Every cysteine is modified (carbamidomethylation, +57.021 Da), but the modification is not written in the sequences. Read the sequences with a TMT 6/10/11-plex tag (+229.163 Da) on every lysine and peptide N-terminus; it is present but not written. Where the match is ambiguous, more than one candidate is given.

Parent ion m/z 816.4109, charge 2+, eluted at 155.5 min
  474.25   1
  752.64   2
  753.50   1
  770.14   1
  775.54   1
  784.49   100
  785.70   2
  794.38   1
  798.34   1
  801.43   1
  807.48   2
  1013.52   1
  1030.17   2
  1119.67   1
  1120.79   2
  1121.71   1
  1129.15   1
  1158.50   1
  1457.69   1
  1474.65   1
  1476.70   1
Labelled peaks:
- 1457.69: b11
Top hit: MISGM[+15.9949]YMGELVR
Probability: 30%
Runners-up: MISGMYM[+15.9949]GELVR (30%)
Neutral mass: 1630.807 Da

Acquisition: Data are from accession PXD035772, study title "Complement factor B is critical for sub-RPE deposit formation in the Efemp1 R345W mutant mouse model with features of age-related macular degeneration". Source organism: Mus musculus. Enzyme used for proteolysis: trypsin. Instrument = Orbitrap Fusion Lumos; fragmentation = CID. Fragments were measured at unit resolution, so match them within 0.5 m/z.